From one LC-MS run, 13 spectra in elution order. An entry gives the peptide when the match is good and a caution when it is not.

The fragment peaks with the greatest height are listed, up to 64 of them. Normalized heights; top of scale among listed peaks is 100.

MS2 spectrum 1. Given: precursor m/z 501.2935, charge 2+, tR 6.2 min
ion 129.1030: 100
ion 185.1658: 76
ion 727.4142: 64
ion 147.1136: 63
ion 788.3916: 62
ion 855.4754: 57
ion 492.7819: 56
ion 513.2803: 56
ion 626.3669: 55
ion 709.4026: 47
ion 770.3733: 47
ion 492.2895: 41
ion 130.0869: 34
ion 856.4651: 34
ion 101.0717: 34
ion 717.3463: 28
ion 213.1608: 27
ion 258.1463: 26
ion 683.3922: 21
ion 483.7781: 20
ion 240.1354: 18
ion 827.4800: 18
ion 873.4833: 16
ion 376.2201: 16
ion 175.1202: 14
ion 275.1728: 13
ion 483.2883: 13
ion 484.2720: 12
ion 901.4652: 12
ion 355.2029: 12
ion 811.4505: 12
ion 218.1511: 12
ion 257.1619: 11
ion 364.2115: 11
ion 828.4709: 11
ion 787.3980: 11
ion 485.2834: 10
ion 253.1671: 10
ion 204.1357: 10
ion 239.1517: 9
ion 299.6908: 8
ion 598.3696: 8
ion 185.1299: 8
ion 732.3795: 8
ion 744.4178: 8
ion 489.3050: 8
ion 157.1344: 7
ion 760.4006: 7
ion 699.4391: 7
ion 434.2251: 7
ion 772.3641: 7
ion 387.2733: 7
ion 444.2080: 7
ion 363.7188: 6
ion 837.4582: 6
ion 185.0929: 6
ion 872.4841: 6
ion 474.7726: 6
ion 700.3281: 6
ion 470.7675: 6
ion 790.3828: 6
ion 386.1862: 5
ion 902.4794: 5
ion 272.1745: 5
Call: LRNELTQK
Reliability: 0.98
Calculated monoisotopic mass: 1000.5665 Da | Matched intensity: 56% | Protein: Helicase domain/SNF2 protein (DEACI_1508, A0A8S0Y2I5)
Peak labels: {"immonium Q": 101.0717, "y1-H2O": 129.1030, "y1-NH3": 130.0869, "y1": 147.1136, "b2-NH3": 253.1671, "y2-H2O": 257.1619, "y2-NH3": 258.1463, "y2": 275.1728, "b6-H2O^2": 355.2029, "b6^2": 364.2115, "y3": 376.2201, "a4": 485.2834, "y4": 489.3050, "parent-H2O^2": 492.2895, "parent-NH3^2": 492.7819, "b4": 513.2803, "a5": 598.3696, "b5": 626.3669, "b6-H2O": 709.4026, "b6": 727.4142, "a7": 827.4800, "b7-H2O": 837.4582, "b7": 855.4754}

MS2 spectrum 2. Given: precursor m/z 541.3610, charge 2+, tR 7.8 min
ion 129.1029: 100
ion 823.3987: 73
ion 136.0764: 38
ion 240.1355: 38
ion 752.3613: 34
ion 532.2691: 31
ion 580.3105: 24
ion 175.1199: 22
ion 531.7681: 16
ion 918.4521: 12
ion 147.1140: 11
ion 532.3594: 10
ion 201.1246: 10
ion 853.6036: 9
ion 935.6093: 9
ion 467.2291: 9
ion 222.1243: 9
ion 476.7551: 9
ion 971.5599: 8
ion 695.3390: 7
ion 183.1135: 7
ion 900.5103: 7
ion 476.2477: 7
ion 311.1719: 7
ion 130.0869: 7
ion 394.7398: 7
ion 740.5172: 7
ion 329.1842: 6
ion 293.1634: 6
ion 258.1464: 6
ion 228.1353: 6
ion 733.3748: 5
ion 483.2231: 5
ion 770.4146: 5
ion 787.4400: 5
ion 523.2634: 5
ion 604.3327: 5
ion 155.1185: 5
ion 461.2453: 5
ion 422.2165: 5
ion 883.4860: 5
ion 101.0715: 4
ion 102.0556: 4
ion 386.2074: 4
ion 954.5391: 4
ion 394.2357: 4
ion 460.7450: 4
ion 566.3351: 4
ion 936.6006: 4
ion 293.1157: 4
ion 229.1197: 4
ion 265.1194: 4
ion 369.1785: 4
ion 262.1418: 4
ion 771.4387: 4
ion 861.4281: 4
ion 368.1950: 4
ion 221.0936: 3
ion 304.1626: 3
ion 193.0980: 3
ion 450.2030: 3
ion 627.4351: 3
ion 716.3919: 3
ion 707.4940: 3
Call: EVLLRPVKK
Reliability: 0.90
Calculated monoisotopic mass: 1080.7019 Da | Matched intensity: 25% | Protein: Aspartate carbamoyltransferase (pyrB, A0A8S0W9S8)
Peak labels: {"a1": 102.0556, "y1-H2O": 129.1029, "y1-NH3": 130.0869, "y1": 147.1140, "a2": 201.1246, "b2": 229.1197, "parent-H2O^2": 532.3594, "y5": 627.4351, "y6": 740.5172, "y7": 853.6036, "b8": 935.6093}
Probable co-eluting peptide: EKAGDLYER, 2+, precursor 540.77. Ions: y1 175.1199, b2 258.1464, y2 304.1626, b3 329.1842, b4 386.2074, y3 467.2291, y4 580.3105, y5 695.3390, y6 752.3613, y7 823.3987

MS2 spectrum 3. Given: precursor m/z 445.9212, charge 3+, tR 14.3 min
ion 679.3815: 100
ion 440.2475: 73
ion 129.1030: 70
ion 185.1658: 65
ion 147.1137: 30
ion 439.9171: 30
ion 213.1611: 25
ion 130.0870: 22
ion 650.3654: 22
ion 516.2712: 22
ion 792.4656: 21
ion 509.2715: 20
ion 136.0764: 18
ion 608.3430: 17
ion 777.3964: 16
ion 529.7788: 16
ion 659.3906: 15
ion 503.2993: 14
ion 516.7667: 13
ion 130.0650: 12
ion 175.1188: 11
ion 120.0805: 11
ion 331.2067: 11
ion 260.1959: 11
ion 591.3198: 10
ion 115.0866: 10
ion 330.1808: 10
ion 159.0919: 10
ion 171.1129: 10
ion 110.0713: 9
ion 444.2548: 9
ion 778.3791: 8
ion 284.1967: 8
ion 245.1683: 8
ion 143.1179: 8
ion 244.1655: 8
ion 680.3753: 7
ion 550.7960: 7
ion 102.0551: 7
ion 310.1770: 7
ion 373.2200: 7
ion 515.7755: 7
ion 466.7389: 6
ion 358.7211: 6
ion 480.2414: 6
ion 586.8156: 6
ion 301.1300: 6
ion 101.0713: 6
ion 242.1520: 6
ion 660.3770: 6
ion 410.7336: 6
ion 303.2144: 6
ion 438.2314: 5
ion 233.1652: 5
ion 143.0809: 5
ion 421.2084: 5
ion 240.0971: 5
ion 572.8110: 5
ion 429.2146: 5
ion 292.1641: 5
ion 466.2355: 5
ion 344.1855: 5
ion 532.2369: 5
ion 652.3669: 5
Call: QEKYKGGWVLK
Reliability: 0.90
Calculated monoisotopic mass: 1334.7347 Da | Matched intensity: 38% | Protein: Nitrate reductase (DEACI_1356, A0A8S0VWC2)
Peak labels: {"a1": 101.0713, "immonium E": 102.0551, "y1-H2O": 129.1030, "y1-NH3": 130.0870, "immonium Y": 136.0764, "y1": 147.1137, "immonium W": 159.0919, "b2-H2O": 240.0971, "y2": 260.1959, "int(GGW)": 301.1300, "b5-H2O^2": 330.1808, "int(EKY)": 421.2084, "parent-H2O^3": 439.9171, "parent-NH3^3": 440.2475, "b8-H2O^2": 480.2414, "b9-H2O^2": 529.7788, "b4-NH3": 532.2369, "b10-NH3^2": 586.8156, "y6": 659.3906}
Probable co-eluting peptide: VLAVAQYK, 2+, precursor 446.27. Ions: b2 213.1611, b3 284.1967, y2 310.1770, y3 438.2314, y4 509.2715, y5 608.3430, y6 679.3815, y7 792.4656

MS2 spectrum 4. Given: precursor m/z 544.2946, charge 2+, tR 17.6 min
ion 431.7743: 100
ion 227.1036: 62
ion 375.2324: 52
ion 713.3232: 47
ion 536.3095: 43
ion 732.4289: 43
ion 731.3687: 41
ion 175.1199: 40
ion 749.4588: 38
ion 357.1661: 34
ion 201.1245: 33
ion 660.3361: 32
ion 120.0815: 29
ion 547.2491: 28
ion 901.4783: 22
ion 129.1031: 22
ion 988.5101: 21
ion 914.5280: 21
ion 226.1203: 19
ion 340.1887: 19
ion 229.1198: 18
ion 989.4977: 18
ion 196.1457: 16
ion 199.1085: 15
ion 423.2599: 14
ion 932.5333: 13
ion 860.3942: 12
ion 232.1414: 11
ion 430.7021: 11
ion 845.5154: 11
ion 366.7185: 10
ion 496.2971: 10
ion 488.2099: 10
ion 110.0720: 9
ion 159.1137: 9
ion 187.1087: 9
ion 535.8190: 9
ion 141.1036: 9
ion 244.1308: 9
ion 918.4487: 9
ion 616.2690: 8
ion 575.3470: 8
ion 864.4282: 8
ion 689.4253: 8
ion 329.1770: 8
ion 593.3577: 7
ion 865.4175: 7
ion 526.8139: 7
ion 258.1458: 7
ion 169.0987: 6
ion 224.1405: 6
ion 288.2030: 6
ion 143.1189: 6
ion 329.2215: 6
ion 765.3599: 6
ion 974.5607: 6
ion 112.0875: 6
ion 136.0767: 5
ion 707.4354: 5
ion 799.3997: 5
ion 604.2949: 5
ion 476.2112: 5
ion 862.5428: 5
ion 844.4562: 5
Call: VSGLALAEDGR
Reliability: 0.99
Calculated monoisotopic mass: 1086.5669 Da | Matched intensity: 24% | Protein: 1-acylglycerophosphocholine O-acyltransferase (DEACI_0621, A0A8S0XB35)
Peak labels: {"immonium R-NH3": 112.0875, "a2": 159.1137, "b2-H2O": 169.0987, "y1": 175.1199, "b2": 187.1087, "b3-H2O": 226.1203, "y2": 232.1414, "b3": 244.1308, "int(SGL)": 258.1458, "y4": 476.2112, "y5": 547.2491, "y6": 660.3361, "y7": 731.3687, "y8": 844.4562, "y9": 901.4783, "y10": 988.5101}
Probable co-eluting peptide: DIFPQTSSHG, 2+, precursor 544.76. Ions: b2 229.1198, y5 488.2099, y6 616.2690, y7 713.3232, y8 860.3942

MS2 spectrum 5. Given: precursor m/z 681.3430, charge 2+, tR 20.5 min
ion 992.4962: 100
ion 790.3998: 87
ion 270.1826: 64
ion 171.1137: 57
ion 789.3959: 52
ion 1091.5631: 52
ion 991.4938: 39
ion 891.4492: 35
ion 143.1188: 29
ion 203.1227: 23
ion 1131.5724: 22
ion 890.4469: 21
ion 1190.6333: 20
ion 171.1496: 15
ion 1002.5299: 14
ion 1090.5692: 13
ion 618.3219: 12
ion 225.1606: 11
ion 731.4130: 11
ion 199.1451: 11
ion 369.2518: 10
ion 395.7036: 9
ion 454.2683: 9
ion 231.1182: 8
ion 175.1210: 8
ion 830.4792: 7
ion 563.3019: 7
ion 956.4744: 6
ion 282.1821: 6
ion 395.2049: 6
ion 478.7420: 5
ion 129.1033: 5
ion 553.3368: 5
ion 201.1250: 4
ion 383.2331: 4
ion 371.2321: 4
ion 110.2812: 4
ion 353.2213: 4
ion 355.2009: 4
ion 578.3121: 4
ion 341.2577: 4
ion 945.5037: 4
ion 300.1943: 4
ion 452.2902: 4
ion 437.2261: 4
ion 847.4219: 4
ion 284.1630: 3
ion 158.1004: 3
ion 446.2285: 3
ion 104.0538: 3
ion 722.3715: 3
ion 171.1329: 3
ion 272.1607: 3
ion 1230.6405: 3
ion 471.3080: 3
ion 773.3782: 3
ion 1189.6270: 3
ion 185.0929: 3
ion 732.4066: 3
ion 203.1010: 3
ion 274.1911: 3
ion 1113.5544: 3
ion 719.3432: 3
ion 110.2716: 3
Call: MVEGDVISQEVR
Reliability: 0.90
Calculated monoisotopic mass: 1360.6657 Da | Matched intensity: 13%
Peak labels: {"immonium M": 104.0538, "y1": 175.1210, "a2": 203.1227, "b2": 231.1182, "y2": 274.1911, "y5": 618.3219, "y6": 731.4130, "y7": 830.4792, "y8": 945.5037, "y9": 1002.5299, "y10-H2O": 1113.5544, "y10": 1131.5724, "y11": 1230.6405}
Probable co-eluting peptide: AVVVTTPEMSAVR, 2+, precursor 680.37. Ions: b2 171.1137, b3 270.1826, b4 369.2518, y5 563.3019, y7 789.3959, y8 890.4469, y9 991.4938, y10 1090.5692, y11 1189.6270

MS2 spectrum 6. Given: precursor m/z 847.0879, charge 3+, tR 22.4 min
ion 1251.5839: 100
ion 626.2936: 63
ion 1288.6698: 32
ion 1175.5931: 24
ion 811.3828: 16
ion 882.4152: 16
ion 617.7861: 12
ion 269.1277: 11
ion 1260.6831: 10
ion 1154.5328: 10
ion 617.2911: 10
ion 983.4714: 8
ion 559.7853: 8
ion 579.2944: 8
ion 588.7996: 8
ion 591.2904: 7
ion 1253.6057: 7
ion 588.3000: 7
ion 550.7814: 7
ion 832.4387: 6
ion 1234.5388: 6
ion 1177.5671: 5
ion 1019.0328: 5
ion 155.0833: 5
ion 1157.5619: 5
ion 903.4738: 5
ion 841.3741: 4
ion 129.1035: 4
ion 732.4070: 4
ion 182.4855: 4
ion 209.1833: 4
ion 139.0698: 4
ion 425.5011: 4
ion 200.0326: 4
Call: VIHQGPAEANTGIPGNTAGYTWER
Reliability: 0.90
Calculated monoisotopic mass: 2538.2251 Da | Matched intensity: 89% | Protein: Selenium-dependent molybdenum hydroxylase system protein, YqeB (DEACI_0991, A0A8S0W765)
Peak labels: {"int(GP)": 155.0833, "int(PGN)": 269.1277, "b11-H2O^2": 550.7814, "b11^2": 559.7853, "b12-H2O^2": 579.2944, "b12^2": 588.3000, "b12^2+i": 588.7996, "y4": 591.2904, "y11-H2O^2": 617.2911, "y11-NH3^2": 617.7861, "y11^2": 626.2936, "y6": 811.3828, "b8": 832.4387, "y7": 882.4152, "b9": 903.4738, "y8": 983.4714, "y10": 1154.5328, "b12-H2O": 1157.5619, "b12": 1175.5931, "y11-NH3": 1234.5388, "y11": 1251.5839, "a13": 1260.6831, "b13": 1288.6698}

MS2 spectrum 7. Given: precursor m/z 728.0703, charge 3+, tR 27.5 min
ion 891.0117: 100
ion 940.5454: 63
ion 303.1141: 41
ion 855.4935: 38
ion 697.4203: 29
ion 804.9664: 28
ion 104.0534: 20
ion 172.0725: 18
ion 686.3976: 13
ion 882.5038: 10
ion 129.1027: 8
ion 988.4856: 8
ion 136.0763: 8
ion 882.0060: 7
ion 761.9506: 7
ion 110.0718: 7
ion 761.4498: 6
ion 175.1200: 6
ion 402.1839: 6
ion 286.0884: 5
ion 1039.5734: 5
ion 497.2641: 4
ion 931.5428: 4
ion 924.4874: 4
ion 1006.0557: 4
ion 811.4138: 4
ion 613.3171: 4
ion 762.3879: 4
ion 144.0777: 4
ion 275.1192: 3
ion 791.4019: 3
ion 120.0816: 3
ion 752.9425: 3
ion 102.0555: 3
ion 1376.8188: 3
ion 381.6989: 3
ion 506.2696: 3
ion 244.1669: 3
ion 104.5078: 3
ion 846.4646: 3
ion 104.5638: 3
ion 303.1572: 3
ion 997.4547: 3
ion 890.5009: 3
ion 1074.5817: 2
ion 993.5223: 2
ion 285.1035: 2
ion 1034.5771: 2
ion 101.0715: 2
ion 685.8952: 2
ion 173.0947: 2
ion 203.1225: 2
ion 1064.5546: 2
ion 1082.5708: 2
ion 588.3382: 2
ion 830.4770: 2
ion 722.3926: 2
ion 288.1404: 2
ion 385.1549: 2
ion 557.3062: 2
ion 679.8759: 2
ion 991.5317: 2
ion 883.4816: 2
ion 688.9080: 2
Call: NGMVATSQPLAAQAGLEVLRR
Reliability: 0.90
Calculated monoisotopic mass: 2181.1688 Da | Matched intensity: 78% | Protein: Acylase ACY 1 (DEACI_1130, A0A8S0XVS0)
Peak labels: {"immonium Q": 101.0715, "immonium E": 102.0555, "immonium M": 104.0534, "a2": 144.0777, "b2": 172.0725, "int(AT)": 173.0947, "y1": 175.1200, "a3": 275.1192, "b3-H2O": 285.1035, "b3-NH3": 286.0884, "int(GMV)": 288.1404, "b3": 303.1141, "b4-NH3": 385.1549, "b4": 402.1839, "y13-NH3^2": 688.9080, "y13^2": 697.4203, "parent-NH3^3": 722.3926, "y14-NH3^2": 752.9425, "y14^2": 761.4498, "y14^2+i": 761.9506, "y15^2": 804.9664, "y16^2": 855.4935, "y17-H2O^2": 882.0060, "y17-NH3^2": 882.5038, "y17^2": 891.0117, "y18-H2O^2": 931.5428, "y18^2": 940.5454, "y19^2": 1006.0557, "y20^2": 1034.5771, "y13-NH3": 1376.8188}

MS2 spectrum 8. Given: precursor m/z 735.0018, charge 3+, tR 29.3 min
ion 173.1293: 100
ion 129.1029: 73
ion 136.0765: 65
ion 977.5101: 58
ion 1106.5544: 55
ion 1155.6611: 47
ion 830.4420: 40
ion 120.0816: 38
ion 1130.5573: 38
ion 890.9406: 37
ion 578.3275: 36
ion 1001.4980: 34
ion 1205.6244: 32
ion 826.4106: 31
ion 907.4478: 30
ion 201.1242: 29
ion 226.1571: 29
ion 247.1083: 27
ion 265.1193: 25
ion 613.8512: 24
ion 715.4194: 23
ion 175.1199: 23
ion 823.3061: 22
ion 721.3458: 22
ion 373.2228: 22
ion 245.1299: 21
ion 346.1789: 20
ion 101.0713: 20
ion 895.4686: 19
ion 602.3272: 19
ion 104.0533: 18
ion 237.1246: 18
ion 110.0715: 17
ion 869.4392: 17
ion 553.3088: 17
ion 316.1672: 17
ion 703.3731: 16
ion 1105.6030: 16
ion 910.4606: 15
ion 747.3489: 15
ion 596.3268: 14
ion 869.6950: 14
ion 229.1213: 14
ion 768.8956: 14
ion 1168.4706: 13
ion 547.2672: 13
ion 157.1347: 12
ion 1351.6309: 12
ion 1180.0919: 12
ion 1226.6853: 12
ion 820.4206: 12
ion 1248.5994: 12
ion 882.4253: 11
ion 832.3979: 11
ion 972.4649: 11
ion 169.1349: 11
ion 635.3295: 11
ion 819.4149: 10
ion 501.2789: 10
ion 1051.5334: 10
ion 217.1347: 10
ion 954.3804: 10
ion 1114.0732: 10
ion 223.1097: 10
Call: GDSYEDMVDKSVWQTMRR
Reliability: 0.90
Calculated monoisotopic mass: 2201.9834 Da | Matched intensity: 15%
Peak labels: {"immonium Q": 101.0713, "immonium M": 104.0533, "immonium Y": 136.0765, "y1": 175.1199, "y9^2": 596.3268, "y11^2": 703.3731, "y12^2": 768.8956, "y13^2": 826.4106, "y14-NH3^2": 882.4253, "y15^2": 972.4649}
Probable co-eluting peptide: YTVEFDLTQPTR, 2+, precursor 735.37. Ions: b2 265.1193, y3 373.2228, y4 501.2789, y5 602.3272, y7 830.4420, y8 977.5101, y9 1106.5544, y10 1205.6244

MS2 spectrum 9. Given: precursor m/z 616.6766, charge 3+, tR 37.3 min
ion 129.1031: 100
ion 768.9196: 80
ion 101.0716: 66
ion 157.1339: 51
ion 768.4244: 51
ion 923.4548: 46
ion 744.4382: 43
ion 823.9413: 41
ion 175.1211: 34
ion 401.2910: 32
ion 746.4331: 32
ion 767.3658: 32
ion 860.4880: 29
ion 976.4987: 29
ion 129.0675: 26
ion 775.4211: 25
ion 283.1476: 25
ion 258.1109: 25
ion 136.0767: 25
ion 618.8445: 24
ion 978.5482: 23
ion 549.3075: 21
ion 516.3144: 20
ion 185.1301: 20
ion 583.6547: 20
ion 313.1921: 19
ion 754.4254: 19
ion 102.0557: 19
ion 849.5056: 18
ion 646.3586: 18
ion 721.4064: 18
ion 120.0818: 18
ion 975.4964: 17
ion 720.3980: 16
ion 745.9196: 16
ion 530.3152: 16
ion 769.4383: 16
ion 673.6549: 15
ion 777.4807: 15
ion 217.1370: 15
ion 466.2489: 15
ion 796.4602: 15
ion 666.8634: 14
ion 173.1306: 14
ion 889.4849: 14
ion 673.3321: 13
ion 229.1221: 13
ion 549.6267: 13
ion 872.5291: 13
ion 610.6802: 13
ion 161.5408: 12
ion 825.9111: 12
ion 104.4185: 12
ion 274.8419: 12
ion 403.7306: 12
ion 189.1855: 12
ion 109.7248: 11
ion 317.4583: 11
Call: ALQPFAEIEKAAIFGSR
Reliability: 0.99
Calculated monoisotopic mass: 1846.9941 Da | Matched intensity: 36% | Protein: DNA polymerase beta domain protein region (DEACI_0425, A0A8S0XAH2)
Peak labels: {"immonium Q": 101.0716, "immonium E": 102.0557, "immonium F": 120.0818, "a2": 157.1339, "y1": 175.1211, "b2": 185.1301, "b3": 313.1921, "y4": 466.2489, "parent-H2O^3": 610.6802, "y12^2": 646.3586, "y7": 721.4064, "y14^2": 768.4244, "y14^2+i": 768.9196, "y15-NH3^2": 823.9413, "y8": 849.5056, "y9": 978.5482}

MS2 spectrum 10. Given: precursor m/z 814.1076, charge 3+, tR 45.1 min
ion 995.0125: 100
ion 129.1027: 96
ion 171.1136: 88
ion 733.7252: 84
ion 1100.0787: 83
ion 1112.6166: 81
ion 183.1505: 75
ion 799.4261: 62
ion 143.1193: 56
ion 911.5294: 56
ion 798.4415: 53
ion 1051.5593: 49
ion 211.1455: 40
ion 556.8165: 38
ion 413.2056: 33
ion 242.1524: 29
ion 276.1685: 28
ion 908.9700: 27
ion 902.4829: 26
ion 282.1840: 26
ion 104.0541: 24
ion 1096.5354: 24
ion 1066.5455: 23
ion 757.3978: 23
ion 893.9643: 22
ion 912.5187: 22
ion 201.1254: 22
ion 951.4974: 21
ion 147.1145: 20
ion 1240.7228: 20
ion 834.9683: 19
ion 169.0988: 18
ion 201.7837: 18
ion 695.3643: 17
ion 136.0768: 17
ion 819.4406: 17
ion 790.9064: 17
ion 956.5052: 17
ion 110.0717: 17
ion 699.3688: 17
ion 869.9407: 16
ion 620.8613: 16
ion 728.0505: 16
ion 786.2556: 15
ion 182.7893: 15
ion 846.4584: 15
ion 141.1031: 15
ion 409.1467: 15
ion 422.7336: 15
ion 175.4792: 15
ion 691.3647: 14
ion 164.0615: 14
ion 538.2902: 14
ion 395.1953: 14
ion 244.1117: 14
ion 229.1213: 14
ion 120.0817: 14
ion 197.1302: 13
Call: GLAPLSDGVQMMKPIADLDDLLK
Reliability: 0.90
Calculated monoisotopic mass: 2439.2753 Da | Matched intensity: 52% | Protein: fructose-bisphosphate aldolase (DEACI_0562, A0A8S0WYF7)
Peak labels: {"immonium M": 104.0541, "y1-H2O": 129.1027, "a2": 143.1193, "y1": 147.1145, "b2": 171.1136, "b3": 242.1524, "int(LAP)": 282.1840, "int(PLSD)": 413.2056, "y10^2": 556.8165, "y11^2": 620.8613, "y20^3": 733.7252, "y21^3": 757.3978, "y16^2": 893.9643, "y8": 902.4829, "y17^2": 951.4974, "y18^2": 995.0125, "y19^2": 1051.5593, "y20^2": 1100.0787, "y10": 1112.6166, "y11": 1240.7228}

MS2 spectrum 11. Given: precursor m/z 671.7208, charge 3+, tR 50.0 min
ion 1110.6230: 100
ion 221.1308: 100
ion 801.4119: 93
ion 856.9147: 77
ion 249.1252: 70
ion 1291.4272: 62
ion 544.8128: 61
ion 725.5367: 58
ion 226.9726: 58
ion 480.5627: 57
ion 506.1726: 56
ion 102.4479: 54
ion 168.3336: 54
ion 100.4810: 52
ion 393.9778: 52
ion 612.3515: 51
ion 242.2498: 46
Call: TFLDVLTIPYAYILDKK
Reliability: 0.60
Peak labels: {"a2": 221.1308, "b2": 249.1252, "y10^2": 612.3515, "y9": 1110.6230}

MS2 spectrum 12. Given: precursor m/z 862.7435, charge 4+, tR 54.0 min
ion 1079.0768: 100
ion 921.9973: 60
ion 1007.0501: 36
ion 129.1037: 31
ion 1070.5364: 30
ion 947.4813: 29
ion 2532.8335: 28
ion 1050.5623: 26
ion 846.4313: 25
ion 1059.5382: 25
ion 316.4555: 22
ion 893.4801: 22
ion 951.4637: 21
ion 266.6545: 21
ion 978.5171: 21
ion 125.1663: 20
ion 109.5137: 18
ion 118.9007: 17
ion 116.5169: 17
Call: KISQVPELGIILGSGLGPLAEVVENRTEIPYR
Reliability: 0.60
Peak labels: {"y15^2": 893.4801, "y16^2": 921.9973, "y18^2": 1007.0501, "y19^2": 1050.5623, "y20^2": 1079.0768}

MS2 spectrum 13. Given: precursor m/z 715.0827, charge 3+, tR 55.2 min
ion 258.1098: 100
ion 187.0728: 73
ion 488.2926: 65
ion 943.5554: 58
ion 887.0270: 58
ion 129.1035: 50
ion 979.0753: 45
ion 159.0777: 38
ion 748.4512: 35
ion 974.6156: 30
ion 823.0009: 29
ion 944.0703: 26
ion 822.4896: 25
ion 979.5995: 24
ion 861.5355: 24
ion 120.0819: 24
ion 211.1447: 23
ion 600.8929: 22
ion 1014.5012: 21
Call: GEALEEADLLKLIFLPLMK
Reliability: 0.90
Calculated monoisotopic mass: 2142.2010 Da | Matched intensity: 84% | Protein: Lambda repressor-like, DNA-binding domain protein (DEACI_1504, A0A8S0WYM4)
Peak labels: {"immonium F": 120.0819, "y1-H2O": 129.1035, "a2": 159.0777, "b2": 187.0728, "int(LP)": 211.1447, "b3": 258.1098, "y4": 488.2926, "y6": 748.4512, "y14^2": 822.4896, "y7": 861.5355, "y15^2": 887.0270, "y16^2": 943.5554, "y8": 974.6156, "y17^2": 979.0753}

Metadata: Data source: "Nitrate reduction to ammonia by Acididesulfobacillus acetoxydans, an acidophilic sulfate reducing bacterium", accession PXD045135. The sample under study is from Acididesulfobacillus acetoxydans. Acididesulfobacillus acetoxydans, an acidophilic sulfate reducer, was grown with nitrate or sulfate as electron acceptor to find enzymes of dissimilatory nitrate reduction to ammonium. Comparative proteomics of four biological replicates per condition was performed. Sample conditions: strain: DSM 29876; material: cells; medium: anoxic basal medium with glycerol and yeast extract; time: mid-exponential phase; treatment: nitrate as electron acceptor (20 mM nitrate). Proteins were proteolysed with trypsin. Data were collected with HCD fragmentation on Orbitrap Exploris 480.